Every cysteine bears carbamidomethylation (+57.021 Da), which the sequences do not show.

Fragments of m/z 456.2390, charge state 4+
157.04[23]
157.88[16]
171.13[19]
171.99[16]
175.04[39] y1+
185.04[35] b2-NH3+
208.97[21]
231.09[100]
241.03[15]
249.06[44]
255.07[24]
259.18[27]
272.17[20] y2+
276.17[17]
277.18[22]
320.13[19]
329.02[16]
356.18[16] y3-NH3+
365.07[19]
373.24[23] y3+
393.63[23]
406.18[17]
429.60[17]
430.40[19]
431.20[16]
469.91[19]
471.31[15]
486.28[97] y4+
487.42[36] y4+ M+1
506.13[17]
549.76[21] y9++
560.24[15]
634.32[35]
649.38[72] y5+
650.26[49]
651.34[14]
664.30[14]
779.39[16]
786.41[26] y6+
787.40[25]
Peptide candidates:
#1 NSQEQHALKHYLTPR (0.99)
Chemical formula: C79H124N26O24
Monoisotopic mass: 1820.9282 Da
Error: -0.7 ppm
Intensity explained: 35%
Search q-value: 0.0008

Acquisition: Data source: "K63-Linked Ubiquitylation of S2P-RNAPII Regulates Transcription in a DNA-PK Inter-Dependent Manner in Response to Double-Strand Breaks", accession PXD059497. The biological material was derived from Homo sapiens. The sample: strain: U2OS; material: cell lysate immunoprecipitate; treatment: neocarzinostatin; time: 2 h; antibody: S2P-RNAPII; extract: immunoprecipitation, on-bead digestion. The protease used was trypsin. Tandem mass spectra were obtained on Orbitrap Fusion Lumos by means of HCD fragmentation. Fragment masses are of low resolution, good to about 0.5 m/z.